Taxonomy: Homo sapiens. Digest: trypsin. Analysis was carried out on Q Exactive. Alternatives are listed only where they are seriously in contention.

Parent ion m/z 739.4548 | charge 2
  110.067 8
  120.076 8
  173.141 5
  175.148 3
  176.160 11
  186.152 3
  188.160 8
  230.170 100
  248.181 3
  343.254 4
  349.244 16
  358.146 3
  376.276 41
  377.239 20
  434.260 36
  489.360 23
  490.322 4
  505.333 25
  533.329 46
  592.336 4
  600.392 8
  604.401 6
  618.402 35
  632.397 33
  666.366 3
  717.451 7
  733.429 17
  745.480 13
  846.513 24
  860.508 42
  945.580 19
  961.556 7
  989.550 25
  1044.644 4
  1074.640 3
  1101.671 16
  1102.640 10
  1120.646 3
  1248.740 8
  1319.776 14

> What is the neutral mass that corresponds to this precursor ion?
1476.895 Da, where the mass equals 2 times (m/z − 1.00728).

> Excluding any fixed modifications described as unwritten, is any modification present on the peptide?
Yes. Present: a TMT 6/10/11-plex tag on the N-terminus and a TMT 6/10/11-plex tag on K9.

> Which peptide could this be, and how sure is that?
[TMT6plex]-FGVVLDEIK[TMT6plex]
Certainty: high

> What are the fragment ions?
{"tag ion": 230.170, "a1": 349.244, "y1": 376.276, "b1": 377.239, "b2": 434.260, "y2": 489.360, "a3": 505.333, "b3": 533.329, "y3-H2O": 600.392, "a4": 604.401, "y3": 618.402, "b4": 632.397, "y4": 733.429, "b5": 745.480, "y5": 846.513, "b6": 860.508, "y6": 945.580, "a7": 961.556, "b7": 989.550, "y7": 1044.644, "a8": 1074.640, "y8": 1101.671, "b8": 1102.640}

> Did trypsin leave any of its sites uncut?
Missed sites: 0.

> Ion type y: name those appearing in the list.
y1, y2, y3, y4, y5, y6, y7 and y8.

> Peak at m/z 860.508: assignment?
The ion b6 gives the peak at m/z 860.508; it corresponds to the first 6 residues (FGVVLD), charge 1+.